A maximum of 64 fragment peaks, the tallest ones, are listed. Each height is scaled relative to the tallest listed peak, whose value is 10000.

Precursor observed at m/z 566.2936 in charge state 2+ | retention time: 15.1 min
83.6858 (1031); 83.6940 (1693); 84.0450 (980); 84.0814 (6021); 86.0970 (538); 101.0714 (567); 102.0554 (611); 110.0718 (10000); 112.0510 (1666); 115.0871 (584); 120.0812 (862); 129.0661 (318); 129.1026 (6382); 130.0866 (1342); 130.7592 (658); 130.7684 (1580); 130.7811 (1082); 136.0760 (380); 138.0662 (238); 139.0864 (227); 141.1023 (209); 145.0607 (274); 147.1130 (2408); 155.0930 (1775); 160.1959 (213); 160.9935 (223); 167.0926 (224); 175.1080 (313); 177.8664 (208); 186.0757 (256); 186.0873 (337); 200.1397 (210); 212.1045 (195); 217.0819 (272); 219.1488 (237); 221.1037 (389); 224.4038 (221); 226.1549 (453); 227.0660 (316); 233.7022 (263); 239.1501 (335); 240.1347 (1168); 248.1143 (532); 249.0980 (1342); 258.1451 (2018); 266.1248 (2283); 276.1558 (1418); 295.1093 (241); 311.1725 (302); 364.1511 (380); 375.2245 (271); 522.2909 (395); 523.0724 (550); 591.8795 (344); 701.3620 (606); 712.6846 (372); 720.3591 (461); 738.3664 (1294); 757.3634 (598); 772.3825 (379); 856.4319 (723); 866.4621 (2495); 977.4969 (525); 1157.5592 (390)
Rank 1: HQKSEFVEK
Confidence: 0.99
Modified residues: none
Chemical formula: C50H78N14O16
Mass error: +0.6 ppm
Explained intensity: 68%
Cleavages seen: 6 of 8
What each peak is:
83.6858 (1031) [n/a]; 83.6940 (1693) [n/a]; 84.0450 (980) [imm E-H2O]; 84.0814 (6021) [imm K-NH3]; 86.0970 (538) [n/a]; 101.0714 (567) [imm Q]; 102.0554 (611) [imm E]; 110.0718 (10000) [imm H]; 112.0510 (1666) [n/a]; 115.0871 (584) [n/a]; 120.0812 (862) [imm F]; 129.0661 (318) [n/a]; 129.1026 (6382) [y1-H2O]; 130.0866 (1342) [y1-NH3]; 130.7592 (658) [n/a]; 130.7684 (1580) [n/a]; 130.7811 (1082) [n/a]; 136.0760 (380) [n/a]; 138.0662 (238) [n/a]; 139.0864 (227) [n/a]; 141.1023 (209) [n/a]; 145.0607 (274) [n/a]; 147.1130 (2408) [y1]; 155.0930 (1775) [n/a]; 160.1959 (213) [n/a]; 160.9935 (223) [n/a]; 167.0926 (224) [n/a]; 175.1080 (313) [n/a]; 177.8664 (208) [n/a]; 186.0757 (256) [n/a]; 186.0873 (337) [n/a]; 200.1397 (210) [n/a]; 212.1045 (195) [n/a]; 217.0819 (272) [int(SE)]; 219.1488 (237) [n/a]; 221.1037 (389) [n/a]; 224.4038 (221) [n/a]; 226.1549 (453) [n/a]; 227.0660 (316) [n/a]; 233.7022 (263) [n/a]; 239.1501 (335) [n/a]; 240.1347 (1168) [n/a]; 248.1143 (532) [b2-H2O]; 249.0980 (1342) [b2-NH3]; 258.1451 (2018) [y2-H2O]; 266.1248 (2283) [b2]; 276.1558 (1418) [y2]; 295.1093 (241) [n/a]; 311.1725 (302) [n/a]; 364.1511 (380) [int(SEF)]; 375.2245 (271) [y3]; 522.2909 (395) [y4]; 523.0724 (550) [n/a]; 591.8795 (344) [n/a]; 701.3620 (606) [n/a]; 712.6846 (372) [n/a]; 720.3591 (461) [y6-H2O]; 738.3664 (1294) [y6]; 757.3634 (598) [b6]; 772.3825 (379) [n/a]; 856.4319 (723) [b7]; 866.4621 (2495) [y7]; 977.4969 (525) [y8-NH3]; 1157.5592 (390) [n/a]

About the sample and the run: The sample was taken from Homo sapiens. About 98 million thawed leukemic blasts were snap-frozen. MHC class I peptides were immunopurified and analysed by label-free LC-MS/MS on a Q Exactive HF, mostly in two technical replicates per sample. Recorded for this sample: material: leukemic blasts; clinical group: acute myeloid leukemia; extract: MHC class I peptides. No protease step here; the peptides were measured undigested. The mass spectrometer used for acquisition was Q Exactive HF.